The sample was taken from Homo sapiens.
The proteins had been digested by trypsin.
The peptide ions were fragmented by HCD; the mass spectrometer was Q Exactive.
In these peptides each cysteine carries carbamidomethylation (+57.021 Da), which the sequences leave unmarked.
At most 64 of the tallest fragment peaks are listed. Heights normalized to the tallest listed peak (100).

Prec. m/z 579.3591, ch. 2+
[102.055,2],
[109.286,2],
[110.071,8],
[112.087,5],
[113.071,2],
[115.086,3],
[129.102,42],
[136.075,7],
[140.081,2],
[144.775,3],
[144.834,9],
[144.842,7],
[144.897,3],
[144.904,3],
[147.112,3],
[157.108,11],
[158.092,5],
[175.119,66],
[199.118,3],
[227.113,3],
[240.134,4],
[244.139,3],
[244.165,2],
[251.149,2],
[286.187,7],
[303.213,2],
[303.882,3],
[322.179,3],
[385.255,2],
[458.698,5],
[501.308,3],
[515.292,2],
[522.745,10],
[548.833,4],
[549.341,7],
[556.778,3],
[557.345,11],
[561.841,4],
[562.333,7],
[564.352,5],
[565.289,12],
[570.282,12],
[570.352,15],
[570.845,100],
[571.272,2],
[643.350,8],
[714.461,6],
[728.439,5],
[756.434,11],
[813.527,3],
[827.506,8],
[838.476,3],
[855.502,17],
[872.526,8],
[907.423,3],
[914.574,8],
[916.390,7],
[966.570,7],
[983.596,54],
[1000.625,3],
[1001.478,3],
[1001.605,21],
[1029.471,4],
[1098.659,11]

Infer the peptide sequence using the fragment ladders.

Taking the precursor at m/z 579.3591 with its charge of 2+, we get a neutral mass of 1156.704 Da.

y fragments, read from the C-terminus, starting with one water and one proton (19.018):
y1 175.119: +156.101 = R
y2 303.213: +128.094 = K
y(n) 714.461: +411.248 = unidentified residues
y(n) 813.527: +99.066 = V
y(n) 914.574: +101.047 = T
y(n) 1001.605: +87.031 = S
Subtracting the last y ion from MH+: 156.11 = R

b-ion ladder, read starting at the N-terminus, from a single proton (1.007):
b2 244.139: +243.132 = a gap that fits D + K, or R + S (order open)
b(n) 515.292: +271.153 = unidentified residues
b(n) 643.350: +128.058 = Q
b(n) 756.434: +113.084 = L/I
b(n) 855.502: +99.068 = V
b(n) 983.596: +128.094 = K
Step from the final b ion to the whole peptide (MH+ - H2O): 156.10 = R

b 515.292 plus y 714.461 differs from the neutral mass plus two protons by 71.03 = A

The matching peptide is RSTVAQLVKR; 1156.704 Da is its calculated mass. The steps do not tell L from I, so the letters chosen there are not shown by the ladders.

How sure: very high
Explained peaks: 175.119 (y1), 303.213 (y2), 714.461 (y6), 813.527 (y7), 914.574 (y8), 1001.605 (y9), 501.308 (y9²⁺), 244.139 (b2), 515.292 (b5), 643.350 (b6), 322.179 (b6²⁺), 756.434 (b7), 855.502 (b8), 983.596 (b9), 157.108 (y1-H2O), 158.092 (y1-NH3), 286.187 (y2-NH3), 385.255 (y3-NH3), 227.113 (b2-NH3), 838.476 (b8-NH3), 966.570 (b9-NH3), 728.439 (a7), 827.506 (a8), 570.352 (precursor-H2O²⁺), 570.845 (precursor-NH3²⁺), 112.087 (R-NH3 immonium)